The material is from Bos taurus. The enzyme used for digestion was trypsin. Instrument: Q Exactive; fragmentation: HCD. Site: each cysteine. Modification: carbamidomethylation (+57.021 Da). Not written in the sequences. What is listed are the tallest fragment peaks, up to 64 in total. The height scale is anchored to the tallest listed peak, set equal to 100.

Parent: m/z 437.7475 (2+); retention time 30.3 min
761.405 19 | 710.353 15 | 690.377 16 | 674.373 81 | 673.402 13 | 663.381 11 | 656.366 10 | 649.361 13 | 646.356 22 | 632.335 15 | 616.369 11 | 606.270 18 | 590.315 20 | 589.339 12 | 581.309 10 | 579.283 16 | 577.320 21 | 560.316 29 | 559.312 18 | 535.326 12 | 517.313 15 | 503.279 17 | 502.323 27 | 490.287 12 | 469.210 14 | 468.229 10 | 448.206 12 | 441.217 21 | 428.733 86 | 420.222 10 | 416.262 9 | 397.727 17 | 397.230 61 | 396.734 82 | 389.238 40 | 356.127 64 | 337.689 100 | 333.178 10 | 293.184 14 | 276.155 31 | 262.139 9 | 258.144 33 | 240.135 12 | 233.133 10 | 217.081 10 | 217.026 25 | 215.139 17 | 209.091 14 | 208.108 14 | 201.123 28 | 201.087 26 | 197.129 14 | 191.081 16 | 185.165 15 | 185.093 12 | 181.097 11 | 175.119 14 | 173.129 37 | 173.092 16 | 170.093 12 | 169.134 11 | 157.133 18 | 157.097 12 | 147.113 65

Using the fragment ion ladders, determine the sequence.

The precursor appears at m/z 437.7475 with charge 2+; its neutral mass is 873.480 Da.

y series, C-terminal residue first, counted from water plus a proton (19.018):
y1 147.113: +128.095 = K
y2 276.155: +129.042 = E
y4 490.287: +214.132 = possibly L/I + T
y5 577.320: +87.033 = S
y6 674.373: +97.053 = P
y7 761.405: +87.032 = S
Taking the last y ion from MH+ leaves 113.08 = L/I

From these steps alone: LSPS<214.132>EK. L = Leu or Ile.

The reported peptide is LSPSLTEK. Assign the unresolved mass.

LT weighs 214.132, for the gap of 214.132.
Peptide mass: 873.481 Da (calculated).

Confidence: 0.98
Peak labels:
147.113: y1
276.155: y2
490.287: y4
577.320: y5
674.373: y6
337.689: y6++
761.405: y7
201.123: b2
258.144: y2-H2O
559.312: y5-H2O
656.366: y6-H2O
173.129: a2